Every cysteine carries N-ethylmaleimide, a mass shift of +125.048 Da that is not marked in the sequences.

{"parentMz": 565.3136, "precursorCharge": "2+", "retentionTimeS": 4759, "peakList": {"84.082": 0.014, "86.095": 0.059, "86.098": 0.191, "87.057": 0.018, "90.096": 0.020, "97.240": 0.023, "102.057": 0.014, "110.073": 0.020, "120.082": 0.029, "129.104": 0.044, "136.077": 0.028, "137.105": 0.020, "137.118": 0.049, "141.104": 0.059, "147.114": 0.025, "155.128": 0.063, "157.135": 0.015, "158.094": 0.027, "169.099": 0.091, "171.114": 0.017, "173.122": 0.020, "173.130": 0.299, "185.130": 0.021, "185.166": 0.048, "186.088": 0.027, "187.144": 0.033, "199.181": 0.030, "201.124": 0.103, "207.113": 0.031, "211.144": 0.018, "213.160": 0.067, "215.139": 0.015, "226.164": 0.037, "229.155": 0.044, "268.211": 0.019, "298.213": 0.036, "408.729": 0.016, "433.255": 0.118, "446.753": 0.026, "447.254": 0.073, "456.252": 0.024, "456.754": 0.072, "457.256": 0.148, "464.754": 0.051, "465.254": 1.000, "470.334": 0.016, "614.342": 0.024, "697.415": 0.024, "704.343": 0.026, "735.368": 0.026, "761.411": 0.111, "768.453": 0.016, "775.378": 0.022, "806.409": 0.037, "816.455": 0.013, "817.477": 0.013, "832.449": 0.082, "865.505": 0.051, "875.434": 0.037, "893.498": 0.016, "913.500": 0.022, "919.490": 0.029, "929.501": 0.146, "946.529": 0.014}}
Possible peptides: {"SLPAFM(+15.99)QIAK(+8.01)": "99%"}
Molecular formula: C45[13C]6H84N10[15N]2O14S; Calculated mass: 1128.6093 Da; Error: +3.0 ppm; Cleavages seen: 6 of 9; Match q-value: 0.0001; Source protein: Phenylalanine--tRNA ligase beta subunit (beta-PheRS, Q9VCA5); Position in protein: 378-387
Assigned peaks:
155.128	y1
226.164	y2
614.342	y5
761.411	y6
832.449	y7
929.501	y8
465.254	y8^2+
201.124	b2
137.118	y1-H2O
697.415	y6-CH4SO
768.453	y7-CH4SO
865.505	y8-CH4SO
433.255	y8-CH4SO^2+
173.130	a2
141.104	int PA-CO
157.135	int IA-CO
169.099	int PA
185.130	int IA
211.144	int LP
704.343	int PAFM(+15.99)QI
86.095	imm(L/I)
120.082	imm(F)

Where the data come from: Organism: Drosophila melanogaster. Experimental condition: strain: S2R+; material: cells; silac mix: Hakai knockdown (heavy) vs lacZ control knockdown (light), forward. Protease used: trypsin. Fragment spectra were generated by HCD and measured on Q Exactive Plus.